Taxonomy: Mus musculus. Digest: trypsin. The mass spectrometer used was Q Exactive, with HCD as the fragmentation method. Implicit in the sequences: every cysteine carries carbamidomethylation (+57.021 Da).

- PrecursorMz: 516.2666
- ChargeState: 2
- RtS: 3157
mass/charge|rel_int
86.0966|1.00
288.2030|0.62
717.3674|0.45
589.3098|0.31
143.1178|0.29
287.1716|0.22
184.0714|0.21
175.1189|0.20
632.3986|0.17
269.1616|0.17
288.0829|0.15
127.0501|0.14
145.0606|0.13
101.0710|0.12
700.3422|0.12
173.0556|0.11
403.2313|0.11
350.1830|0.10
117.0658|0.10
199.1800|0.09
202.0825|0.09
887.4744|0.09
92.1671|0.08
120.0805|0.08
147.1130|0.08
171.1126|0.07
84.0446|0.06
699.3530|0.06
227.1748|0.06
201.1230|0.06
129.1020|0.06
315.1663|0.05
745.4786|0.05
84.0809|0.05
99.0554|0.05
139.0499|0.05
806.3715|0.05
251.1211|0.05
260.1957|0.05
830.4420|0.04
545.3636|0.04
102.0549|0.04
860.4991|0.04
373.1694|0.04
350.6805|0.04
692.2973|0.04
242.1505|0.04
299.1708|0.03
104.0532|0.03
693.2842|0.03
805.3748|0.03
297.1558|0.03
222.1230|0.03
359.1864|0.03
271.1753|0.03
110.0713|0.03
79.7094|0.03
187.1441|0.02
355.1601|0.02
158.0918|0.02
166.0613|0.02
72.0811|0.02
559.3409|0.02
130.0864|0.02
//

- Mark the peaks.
  imm(Q-17) (84.04); imm(L/I) (86.10); imm(Q) (101.07); a2 (117.07); b2-18 (127.05); internal-GI-28 (143.12); b2 (145.06); y1-17 (158.09); internal-GI (171.11); y1 (175.12); b3-18 (184.07); b3 (202.08); internal-IQ (242.15); y2-17 (271.18); a4 (287.17); y2 (288.20); b4-18 (297.16); internal-GIQ (299.17); b4 (315.17); y5-18^2 (350.18); y5^2 (359.19); y3 (403.23); y4 (589.31); y5-18 (699.35); y5-17 (700.34); y5 (717.37); y7 (887.47)

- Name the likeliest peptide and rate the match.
  GSGIQWDLR - 99%
Further peaks fit a co-eluting peptide: GDDLSTAILK (2+, m/z 516.78): y1 (147.11); b2 (173.06); y2 (260.20); b3 (288.08); y5 (545.36); y6 (632.40); y7 (745.48)